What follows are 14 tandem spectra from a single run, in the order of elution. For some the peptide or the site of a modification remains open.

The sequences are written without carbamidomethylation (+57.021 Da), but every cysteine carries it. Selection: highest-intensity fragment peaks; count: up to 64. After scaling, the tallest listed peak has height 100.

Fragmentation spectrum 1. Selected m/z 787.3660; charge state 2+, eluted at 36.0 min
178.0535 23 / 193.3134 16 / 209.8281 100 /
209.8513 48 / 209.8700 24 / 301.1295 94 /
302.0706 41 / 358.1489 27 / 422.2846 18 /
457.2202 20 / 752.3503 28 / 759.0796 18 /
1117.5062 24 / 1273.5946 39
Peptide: YHGVALNEDNANEK
Assignment confidence: weak
Ions assigned:
b2	301.1295
b3	358.1489
b4	457.2202
y10	1117.5062
y12	1273.5946

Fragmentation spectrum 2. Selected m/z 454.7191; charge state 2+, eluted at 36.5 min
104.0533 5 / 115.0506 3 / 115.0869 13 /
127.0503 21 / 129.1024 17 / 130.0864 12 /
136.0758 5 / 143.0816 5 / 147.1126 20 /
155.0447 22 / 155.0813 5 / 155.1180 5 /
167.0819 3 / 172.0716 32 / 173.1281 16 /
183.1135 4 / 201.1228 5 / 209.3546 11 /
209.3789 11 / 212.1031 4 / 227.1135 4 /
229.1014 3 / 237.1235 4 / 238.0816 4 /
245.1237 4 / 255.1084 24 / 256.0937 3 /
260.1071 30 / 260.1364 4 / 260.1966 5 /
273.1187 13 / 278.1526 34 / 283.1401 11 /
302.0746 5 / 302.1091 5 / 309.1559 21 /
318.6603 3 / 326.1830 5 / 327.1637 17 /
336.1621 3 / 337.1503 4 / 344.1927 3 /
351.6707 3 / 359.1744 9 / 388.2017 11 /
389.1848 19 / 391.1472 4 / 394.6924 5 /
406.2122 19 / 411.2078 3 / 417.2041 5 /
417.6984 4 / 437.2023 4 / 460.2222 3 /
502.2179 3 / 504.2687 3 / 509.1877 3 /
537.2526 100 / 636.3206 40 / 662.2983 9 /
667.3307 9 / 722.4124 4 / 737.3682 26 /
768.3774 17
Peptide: GNTVMQMK
Assignment confidence: very strong
Bonds covered: 6 of 7
Ions assigned:
Imm-M	104.0533
y1-H2O	129.1024
y1-NH3	130.0864
y1	147.1126
b2-NH3	155.0447
b2	172.0716
internal TV-CO	173.1281
internal TV-H2O	183.1135
internal TV	201.1228
a3	245.1237
b3-H2O	255.1084
b3-NH3	256.0937
internal MQ	260.1071
b3	273.1187
y2	278.1526
y5²⁺	318.6603
internal VMQ	359.1744
y3-H2O	388.2017
y3-NH3	389.1848
internal MQM	391.1472
y3	406.2122
y7-H2O²⁺	417.2041
y7-NH3²⁺	417.6984
internal TVMQ	460.2222
y4	537.2526
y5	636.3206
y6	737.3682

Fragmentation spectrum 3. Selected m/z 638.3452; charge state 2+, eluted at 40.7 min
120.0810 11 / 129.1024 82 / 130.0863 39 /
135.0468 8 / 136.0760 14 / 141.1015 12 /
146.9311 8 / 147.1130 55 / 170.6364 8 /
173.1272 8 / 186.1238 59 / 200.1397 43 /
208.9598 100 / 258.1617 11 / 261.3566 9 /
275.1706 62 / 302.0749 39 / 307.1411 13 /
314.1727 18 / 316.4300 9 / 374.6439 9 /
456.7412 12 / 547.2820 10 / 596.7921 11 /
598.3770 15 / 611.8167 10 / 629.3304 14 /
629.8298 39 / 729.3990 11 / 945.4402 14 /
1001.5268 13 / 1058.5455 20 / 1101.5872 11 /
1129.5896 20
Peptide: RITNIMNSAGAK
Assignment confidence: strong
Bonds covered: 5 of 11
Ions assigned:
y1-H2O	129.1024
y1-NH3	130.0863
y1	147.1130
y2-H2O	200.1397
y3	275.1706
b8-H2O²⁺	456.7412
y6	547.2820
b5	598.3770
precursor-H2O²⁺	629.3304
precursor-NH3²⁺	629.8298
b6	729.3990
b9	1001.5268
b10	1058.5455
y11-H2O	1101.5872
b11	1129.5896

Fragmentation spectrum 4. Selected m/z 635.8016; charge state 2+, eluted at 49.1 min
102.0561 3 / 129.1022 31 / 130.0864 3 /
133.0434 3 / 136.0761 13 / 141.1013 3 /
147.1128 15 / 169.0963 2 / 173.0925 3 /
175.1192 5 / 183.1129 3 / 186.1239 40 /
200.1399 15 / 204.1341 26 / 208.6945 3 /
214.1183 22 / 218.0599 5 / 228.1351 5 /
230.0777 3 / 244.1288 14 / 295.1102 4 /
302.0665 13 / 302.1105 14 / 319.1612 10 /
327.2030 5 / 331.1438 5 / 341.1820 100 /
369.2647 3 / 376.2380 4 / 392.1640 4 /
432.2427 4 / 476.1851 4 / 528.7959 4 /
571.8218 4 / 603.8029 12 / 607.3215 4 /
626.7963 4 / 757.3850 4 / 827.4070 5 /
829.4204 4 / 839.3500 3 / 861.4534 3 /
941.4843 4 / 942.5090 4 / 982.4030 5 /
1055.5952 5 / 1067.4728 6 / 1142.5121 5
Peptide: KDDYM(ox)GIIDGK
Assignment confidence: very strong
Bonds covered: 6 of 10
Ions assigned:
y1-H2O	129.1022
y1-NH3	130.0864
Imm-Y	136.0761
y1	147.1128
y2-H2O	186.1239
y2	204.1341
b2	244.1288
y3	319.1612
y4	432.2427
precursor-CH4SO²⁺	603.8029
precursor-H2O²⁺	626.7963
b9	1067.4728
y10	1142.5121

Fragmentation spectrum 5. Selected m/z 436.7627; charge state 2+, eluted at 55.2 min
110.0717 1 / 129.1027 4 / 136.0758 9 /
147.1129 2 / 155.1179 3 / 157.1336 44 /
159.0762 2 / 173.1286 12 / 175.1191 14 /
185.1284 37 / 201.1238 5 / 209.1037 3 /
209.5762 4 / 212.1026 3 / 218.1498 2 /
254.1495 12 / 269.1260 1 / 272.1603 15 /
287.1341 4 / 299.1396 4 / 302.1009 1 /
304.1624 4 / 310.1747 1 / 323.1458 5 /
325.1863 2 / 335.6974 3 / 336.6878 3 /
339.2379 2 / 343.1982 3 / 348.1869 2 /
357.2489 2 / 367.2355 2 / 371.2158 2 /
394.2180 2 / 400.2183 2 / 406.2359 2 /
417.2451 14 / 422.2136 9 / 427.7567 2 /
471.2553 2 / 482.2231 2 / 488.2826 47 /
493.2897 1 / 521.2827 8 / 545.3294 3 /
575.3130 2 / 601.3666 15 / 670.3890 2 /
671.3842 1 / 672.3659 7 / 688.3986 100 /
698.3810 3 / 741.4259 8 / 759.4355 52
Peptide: IASLAIER
Assignment confidence: very strong
Bonds covered: 7 of 7
Ions assigned:
a2	157.1336
internal AS	159.0762
internal SL-CO	173.1286
y1	175.1191
b2	185.1284
internal SL	201.1238
b3-H2O	254.1495
b3	272.1603
y2-NH3	287.1341
y2	304.1624
y6-H2O²⁺	335.6974
internal ASLA	343.1982
b4-H2O	367.2355
y7-H2O²⁺	371.2158
y3-NH3	400.2183
y3	417.2451
precursor-H2O²⁺	427.7567
y4-NH3	471.2553
y4	488.2826
y5	601.3666
y6-H2O	670.3890
y6	688.3986
y7-H2O	741.4259
y7	759.4355
Likely co-fragmented peptide: AHNVVIPNLNSK (3+), giving y1 147.1129, b2 209.1037, b3 323.1458, y3 348.1869, b4 422.2136, b5 521.2827, y5 575.3130, y6 672.3659

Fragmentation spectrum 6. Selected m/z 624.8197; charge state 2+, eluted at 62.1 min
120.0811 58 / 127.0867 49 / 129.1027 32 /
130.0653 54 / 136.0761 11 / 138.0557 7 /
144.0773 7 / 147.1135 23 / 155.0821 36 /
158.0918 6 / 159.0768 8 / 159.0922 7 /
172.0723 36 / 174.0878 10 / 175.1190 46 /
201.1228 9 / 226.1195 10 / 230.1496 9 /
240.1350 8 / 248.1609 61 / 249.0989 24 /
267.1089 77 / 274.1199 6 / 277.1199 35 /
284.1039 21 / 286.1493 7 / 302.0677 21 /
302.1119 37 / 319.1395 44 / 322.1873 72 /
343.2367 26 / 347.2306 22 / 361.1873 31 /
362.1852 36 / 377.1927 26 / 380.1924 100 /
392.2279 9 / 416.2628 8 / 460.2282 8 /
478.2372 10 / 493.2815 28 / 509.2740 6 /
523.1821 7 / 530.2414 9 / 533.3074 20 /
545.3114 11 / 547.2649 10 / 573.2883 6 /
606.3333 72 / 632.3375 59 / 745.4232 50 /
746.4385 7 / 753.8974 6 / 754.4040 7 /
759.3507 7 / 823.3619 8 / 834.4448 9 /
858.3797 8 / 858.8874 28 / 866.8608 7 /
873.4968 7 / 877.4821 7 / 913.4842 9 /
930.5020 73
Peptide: NGFGQISEIQR
Assignment confidence: very strong
Bonds covered: 6 of 10
Ions assigned:
Imm-F	120.0811
a2	144.0773
y1-NH3	158.0918
b2	172.0723
y1	175.1190
y2-NH3	286.1493
b3-NH3	302.1119
b3	319.1395
y3	416.2628
y5	632.3375
y6	745.4232
y8-NH3	913.4842
y8	930.5020

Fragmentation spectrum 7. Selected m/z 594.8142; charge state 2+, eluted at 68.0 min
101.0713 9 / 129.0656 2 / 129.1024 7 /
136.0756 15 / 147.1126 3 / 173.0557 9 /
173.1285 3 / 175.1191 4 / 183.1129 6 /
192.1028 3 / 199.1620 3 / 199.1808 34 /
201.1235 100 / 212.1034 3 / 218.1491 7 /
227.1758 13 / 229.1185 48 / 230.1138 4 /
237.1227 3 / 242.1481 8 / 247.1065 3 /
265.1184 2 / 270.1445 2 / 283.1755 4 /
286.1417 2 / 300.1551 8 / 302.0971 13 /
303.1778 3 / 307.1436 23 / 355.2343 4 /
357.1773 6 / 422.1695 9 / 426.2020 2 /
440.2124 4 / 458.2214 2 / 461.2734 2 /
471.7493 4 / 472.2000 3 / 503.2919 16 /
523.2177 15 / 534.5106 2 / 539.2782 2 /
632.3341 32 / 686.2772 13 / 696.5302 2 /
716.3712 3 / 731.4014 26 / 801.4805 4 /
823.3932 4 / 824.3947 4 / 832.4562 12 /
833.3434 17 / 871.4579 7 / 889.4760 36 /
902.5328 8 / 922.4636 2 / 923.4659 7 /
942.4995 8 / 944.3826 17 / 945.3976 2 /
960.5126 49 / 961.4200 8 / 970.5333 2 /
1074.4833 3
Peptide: DIAGTVESIQR
Assignment confidence: very strong
Bonds covered: 8 of 10
Ions assigned:
Imm-Q	101.0713
internal AG	129.0656
y1	175.1191
a2	201.1235
internal AGT-H2O	212.1034
b2	229.1185
internal AGT	230.1138
internal IQ	242.1481
b3	300.1551
y2	303.1778
b4	357.1773
b5-H2O	440.2124
b5	458.2214
y9-H2O²⁺	471.7493
y4	503.2919
b6-H2O	539.2782
y5	632.3341
y6	731.4014
y7	832.4562
y8-H2O	871.4579
y8	889.4760
y9-H2O	942.4995
y9	960.5126
Likely co-fragmented peptide: ILQFYTDCK (2+), giving y1 147.1126, b2 227.1758, y2 307.1436, b3 355.2343, y3 422.1695, y4 523.2177, y5 686.2772

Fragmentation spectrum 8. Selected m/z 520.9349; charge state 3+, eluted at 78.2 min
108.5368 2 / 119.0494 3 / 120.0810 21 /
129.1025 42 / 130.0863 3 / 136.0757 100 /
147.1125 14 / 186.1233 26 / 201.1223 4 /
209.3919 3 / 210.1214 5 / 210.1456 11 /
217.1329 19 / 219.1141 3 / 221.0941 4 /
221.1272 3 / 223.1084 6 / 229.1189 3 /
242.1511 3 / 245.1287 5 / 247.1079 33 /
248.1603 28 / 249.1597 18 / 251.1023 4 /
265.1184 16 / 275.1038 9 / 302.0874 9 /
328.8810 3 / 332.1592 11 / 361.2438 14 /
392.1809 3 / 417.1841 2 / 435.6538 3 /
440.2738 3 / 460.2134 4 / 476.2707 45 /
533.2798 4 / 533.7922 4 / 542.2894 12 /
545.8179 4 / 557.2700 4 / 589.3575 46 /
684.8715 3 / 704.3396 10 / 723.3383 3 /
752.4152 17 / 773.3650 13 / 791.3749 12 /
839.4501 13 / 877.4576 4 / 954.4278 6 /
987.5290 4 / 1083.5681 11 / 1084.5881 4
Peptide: EYGKPFSYIDITK
Assignment confidence: very strong
Bonds covered: 8 of 12
Ions assigned:
Imm-F	120.0810
y1-H2O	129.1025
y1-NH3	130.0863
Imm-Y	136.0757
y1	147.1125
internal GK	186.1233
internal ID-CO	201.1223
internal PF-CO	217.1329
internal SY-CO	223.1084
internal ID	229.1189
internal PF	245.1287
y2	248.1603
internal SY	251.1023
a2	265.1184
b2-H2O	275.1038
internal PFS	332.1592
y3	361.2438
internal YID	392.1809
b4-H2O	460.2134
y4	476.2707
y9-H2O²⁺	533.2798
y9²⁺	542.2894
b5-H2O	557.2700
y5	589.3575
b6-H2O	704.3396
internal PFSYID	723.3383
y6	752.4152
b7-H2O	791.3749
y7	839.4501
b8-H2O	954.4278
y9	1083.5681

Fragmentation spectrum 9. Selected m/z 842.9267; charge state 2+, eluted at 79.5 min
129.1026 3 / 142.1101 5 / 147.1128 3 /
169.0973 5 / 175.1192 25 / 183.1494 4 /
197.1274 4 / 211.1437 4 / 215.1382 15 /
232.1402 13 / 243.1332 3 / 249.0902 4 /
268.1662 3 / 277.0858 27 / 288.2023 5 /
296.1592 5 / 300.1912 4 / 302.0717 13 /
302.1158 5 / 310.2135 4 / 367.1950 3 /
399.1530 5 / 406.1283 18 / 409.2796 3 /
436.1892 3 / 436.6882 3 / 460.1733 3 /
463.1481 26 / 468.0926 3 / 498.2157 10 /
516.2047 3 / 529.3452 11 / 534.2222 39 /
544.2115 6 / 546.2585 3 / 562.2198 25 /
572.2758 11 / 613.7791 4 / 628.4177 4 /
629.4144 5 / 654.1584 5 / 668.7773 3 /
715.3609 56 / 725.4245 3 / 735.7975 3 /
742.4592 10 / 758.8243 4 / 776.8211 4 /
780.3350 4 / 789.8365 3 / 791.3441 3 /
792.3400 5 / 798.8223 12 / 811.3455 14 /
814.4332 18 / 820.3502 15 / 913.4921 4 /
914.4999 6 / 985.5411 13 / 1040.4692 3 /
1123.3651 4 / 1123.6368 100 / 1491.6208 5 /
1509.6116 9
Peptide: M(ox)EEGVPLVVPEVNEK
Assignment confidence: very strong
Bonds covered: 8 of 14
Ions assigned:
y1-H2O	129.1026
y1	147.1128
internal PL-CO	183.1494
internal VP	197.1274
internal PL	211.1437
a2	249.0902
b2	277.0858
internal VPL	310.2135
b4-CH4SO	399.1530
b3	406.1283
internal VPLV	409.2796
b4	463.1481
a5	534.2222
b5-H2O	544.2115
b5	562.2198
y6	715.3609
y7	814.4332
y8	913.4921
y10	1123.6368

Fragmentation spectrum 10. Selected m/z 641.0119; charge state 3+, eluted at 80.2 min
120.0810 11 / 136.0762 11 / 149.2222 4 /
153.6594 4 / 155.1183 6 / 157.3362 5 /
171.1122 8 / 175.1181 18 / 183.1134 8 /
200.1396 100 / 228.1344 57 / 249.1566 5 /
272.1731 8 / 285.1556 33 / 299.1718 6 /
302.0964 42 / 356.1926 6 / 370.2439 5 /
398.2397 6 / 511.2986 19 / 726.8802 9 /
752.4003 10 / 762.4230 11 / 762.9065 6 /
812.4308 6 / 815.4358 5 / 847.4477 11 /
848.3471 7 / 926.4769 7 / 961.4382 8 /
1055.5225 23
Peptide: NIGIAGLNIENSAHTGALR
Assignment confidence: strong
Bonds covered: 8 of 18
Ions assigned:
internal IG	171.1122
y1	175.1181
a2	200.1396
b2	228.1344
b3	285.1556
internal GIAG	299.1718
internal AGLN	356.1926
a4	370.2439
b4	398.2397
y14²⁺	726.8802
y8	812.4308
y17²⁺	847.4477
y9	926.4769
y10	1055.5225

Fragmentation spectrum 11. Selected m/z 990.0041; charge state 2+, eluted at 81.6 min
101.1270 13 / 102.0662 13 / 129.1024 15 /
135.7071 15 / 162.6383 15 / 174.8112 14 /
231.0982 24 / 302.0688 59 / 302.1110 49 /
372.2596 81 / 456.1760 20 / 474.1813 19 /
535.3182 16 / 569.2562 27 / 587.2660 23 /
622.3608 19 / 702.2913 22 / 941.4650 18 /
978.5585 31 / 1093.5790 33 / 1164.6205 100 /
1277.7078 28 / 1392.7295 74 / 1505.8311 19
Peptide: TEGDALDLADATALSYPKK
Assignment confidence: very strong
Bonds covered: 10 of 18
Ions assigned:
y1-H2O	129.1024
b2	231.0982
y3	372.2596
b5-H2O	456.1760
b5	474.1813
y4	535.3182
b6-H2O	569.2562
b6	587.2660
y5	622.3608
b7	702.2913
y9	978.5585
y10	1093.5790
y11	1164.6205
y12	1277.7078
y13	1392.7295
y14	1505.8311

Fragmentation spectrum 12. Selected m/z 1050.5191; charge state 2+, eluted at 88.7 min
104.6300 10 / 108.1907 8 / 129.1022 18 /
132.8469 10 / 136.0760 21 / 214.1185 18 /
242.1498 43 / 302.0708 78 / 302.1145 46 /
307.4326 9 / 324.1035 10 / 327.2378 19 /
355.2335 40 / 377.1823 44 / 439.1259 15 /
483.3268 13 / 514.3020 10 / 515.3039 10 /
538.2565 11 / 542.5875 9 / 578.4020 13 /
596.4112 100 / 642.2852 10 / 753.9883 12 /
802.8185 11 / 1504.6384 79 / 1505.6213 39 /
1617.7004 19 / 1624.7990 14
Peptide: LGAIKIPDDDVFYDYNNK
Assignment confidence: strong
Bonds covered: 5 of 17
Ions assigned:
y1-H2O	129.1022
Imm-Y	136.0760
b3	242.1498
a4	327.2378
b4	355.2335
b5	483.3268
y4	538.2565
b6-H2O	578.4020
b6	596.4112
y13	1617.7004

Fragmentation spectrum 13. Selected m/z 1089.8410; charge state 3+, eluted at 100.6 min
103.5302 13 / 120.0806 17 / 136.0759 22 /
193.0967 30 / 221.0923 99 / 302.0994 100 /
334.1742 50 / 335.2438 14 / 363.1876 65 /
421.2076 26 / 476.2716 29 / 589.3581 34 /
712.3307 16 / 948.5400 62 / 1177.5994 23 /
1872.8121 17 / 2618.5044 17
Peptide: GYLSQYMVTDNDKM(ox)EADLDNPYVLITDK
Assignment confidence: weak
Runners-up: GYLSQYM(ox)VTDNDKMEADLDNPYVLITDK (very weak)
Ions assigned under the best match:
Imm-Y	136.0759
a2	193.0967
b2	221.0923
b3	334.1742
y3	363.1876
b4	421.2076
y4	476.2716
y5	589.3581
b6	712.3307
y8	948.5400
y10	1177.5994

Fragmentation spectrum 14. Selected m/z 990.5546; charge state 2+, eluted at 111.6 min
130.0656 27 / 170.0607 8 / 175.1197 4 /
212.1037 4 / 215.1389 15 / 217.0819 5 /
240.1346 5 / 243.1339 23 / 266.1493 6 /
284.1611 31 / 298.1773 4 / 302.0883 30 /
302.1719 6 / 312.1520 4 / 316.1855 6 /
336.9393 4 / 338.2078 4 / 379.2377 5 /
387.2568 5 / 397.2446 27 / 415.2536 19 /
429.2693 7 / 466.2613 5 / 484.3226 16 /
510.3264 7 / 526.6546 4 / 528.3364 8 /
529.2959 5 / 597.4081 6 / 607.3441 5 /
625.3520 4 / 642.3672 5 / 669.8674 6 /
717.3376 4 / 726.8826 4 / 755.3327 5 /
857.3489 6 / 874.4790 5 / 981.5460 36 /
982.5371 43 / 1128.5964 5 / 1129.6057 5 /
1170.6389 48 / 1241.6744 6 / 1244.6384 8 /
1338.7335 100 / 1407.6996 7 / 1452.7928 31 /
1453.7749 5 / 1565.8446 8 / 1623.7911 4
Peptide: VTTILNPAPAQSIADDLLK
Assignment confidence: strong
Bonds covered: 7 of 18
Ions assigned:
internal NP	212.1037
internal TI	215.1389
internal APA	240.1346
internal PAP	266.1493
b3-H2O	284.1611
internal TTI-H2O	298.1773
b3	302.1719
internal TTI	316.1855
b4-H2O	397.2446
b4	415.2536
internal TTIL	429.2693
b5-H2O	510.3264
b5	528.3364
b6-NH3	625.3520
y13²⁺	669.8674
y14²⁺	726.8826
y8	874.4790
precursor-H2O²⁺	981.5460
y11	1170.6389
y12	1241.6744
y13	1338.7335
y14	1452.7928
y15	1565.8446

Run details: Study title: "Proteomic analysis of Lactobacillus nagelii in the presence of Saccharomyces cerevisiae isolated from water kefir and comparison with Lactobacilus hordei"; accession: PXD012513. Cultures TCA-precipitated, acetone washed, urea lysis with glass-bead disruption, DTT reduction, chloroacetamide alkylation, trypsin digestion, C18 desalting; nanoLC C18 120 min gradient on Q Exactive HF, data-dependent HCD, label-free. Digestion of the proteins employed trypsin. Tandem mass spectra were obtained on Q Exactive HF by means of HCD fragmentation.